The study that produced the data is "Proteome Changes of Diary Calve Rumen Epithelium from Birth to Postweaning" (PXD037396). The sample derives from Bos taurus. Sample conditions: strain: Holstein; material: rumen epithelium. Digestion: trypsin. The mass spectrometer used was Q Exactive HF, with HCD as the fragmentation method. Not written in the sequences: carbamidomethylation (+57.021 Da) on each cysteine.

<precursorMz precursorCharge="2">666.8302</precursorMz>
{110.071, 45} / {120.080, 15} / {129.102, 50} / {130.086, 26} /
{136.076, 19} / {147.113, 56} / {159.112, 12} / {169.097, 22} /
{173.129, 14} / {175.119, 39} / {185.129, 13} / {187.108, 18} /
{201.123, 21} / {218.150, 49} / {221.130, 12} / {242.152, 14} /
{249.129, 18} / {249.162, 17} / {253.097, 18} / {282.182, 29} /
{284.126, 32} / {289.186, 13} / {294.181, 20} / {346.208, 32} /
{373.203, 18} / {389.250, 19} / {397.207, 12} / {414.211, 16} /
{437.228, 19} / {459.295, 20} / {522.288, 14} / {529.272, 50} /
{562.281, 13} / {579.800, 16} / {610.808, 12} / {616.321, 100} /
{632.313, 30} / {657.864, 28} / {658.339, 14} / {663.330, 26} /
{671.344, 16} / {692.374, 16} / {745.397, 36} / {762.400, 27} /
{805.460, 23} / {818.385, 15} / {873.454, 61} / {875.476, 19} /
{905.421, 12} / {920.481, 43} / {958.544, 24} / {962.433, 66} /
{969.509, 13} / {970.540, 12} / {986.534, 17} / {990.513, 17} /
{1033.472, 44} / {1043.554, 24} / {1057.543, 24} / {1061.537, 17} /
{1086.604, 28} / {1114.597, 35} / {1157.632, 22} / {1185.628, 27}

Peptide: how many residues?
Length: 13 residues.

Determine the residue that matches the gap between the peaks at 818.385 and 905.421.
The spacing of 87.036 matches serine (S), whose residue mass is 87.032.

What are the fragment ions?
mz,ion
159.112,a2
169.097,b2-H2O
175.119,y1
187.108,b2
242.152,int LAG
282.182,b3-H2O
284.126,int DPA
397.207,int DPAL
616.321,y5
818.385,y7
905.421,y8
962.433,y9
1033.472,y10

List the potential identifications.
VSLAGSSDPALCR, 0.99
Probably co-isolated: RSPYAGLQLGAAK (2+), giving y1 147.113, y2 218.150, y3 289.186, y4 346.208, y5 459.295, b6 632.313, b7 745.397, b8 873.454, b11 1114.597